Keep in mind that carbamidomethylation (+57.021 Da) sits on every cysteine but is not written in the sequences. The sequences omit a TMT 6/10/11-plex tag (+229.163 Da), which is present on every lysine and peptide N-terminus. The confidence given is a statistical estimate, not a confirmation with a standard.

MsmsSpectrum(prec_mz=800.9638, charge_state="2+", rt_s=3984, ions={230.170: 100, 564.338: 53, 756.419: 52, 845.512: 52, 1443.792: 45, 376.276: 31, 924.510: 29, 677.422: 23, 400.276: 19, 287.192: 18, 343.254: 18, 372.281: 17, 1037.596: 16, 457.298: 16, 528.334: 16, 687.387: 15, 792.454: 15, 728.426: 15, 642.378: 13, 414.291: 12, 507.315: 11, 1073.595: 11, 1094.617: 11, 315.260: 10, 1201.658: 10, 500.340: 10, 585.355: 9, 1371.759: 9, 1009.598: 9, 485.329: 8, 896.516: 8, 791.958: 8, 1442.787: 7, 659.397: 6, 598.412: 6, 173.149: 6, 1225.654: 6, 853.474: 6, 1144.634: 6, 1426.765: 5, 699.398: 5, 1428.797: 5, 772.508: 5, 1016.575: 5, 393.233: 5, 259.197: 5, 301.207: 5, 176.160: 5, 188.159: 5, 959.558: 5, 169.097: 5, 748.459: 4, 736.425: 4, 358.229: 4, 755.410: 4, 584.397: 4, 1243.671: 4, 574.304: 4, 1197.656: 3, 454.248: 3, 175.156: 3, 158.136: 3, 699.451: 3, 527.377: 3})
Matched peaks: 376.276 [y(1)], 507.315 [y(2)], 564.338 [y(3)], 677.422 [y(4)], 748.459 [y(5)], 845.512 [y(6)], 959.558 [y(7)], 1016.575 [y(8)], 1073.595 [y(9)], 1144.634 [y(10)], 1201.658 [y(11)], 287.192 [b(1)], 400.276 [b(2)], 457.298 [b(3)], 528.334 [b(4)], 585.355 [b(5)], 642.378 [b(6)], 756.419 [b(7)], 853.474 [b(8)], 924.510 [b(9)], 1037.596 [b(10)], 1094.617 [b(11)], 1225.654 [b(12)], 259.197 [a(1)], 372.281 [a(2)], 500.340 [a(4)], 728.426 [a(7)], 896.516 [a(9)], 1009.598 [a(10)], 1197.656 [a(12)], 791.958 [parent-H2O^2], 792.454 [parent-NH3^2], 169.097 [int. PA], 230.170 [tag ion]
ID: GLGAGGNPAIGMK
Match probability: 99%
Other contenders: nothing close
Formula: C64[13C]8H123N17[15N]2O19S | Precursor error: -2.6 ppm | Share of listed intensity explained: 73% | Species: Synechococcus elongatus

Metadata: Taxon: Synechococcus elongatus PCC 7942 = FACHB-805. Proteolysis: trypsin. Fragmentation: HCD; instrument: Orbitrap Fusion Lumos.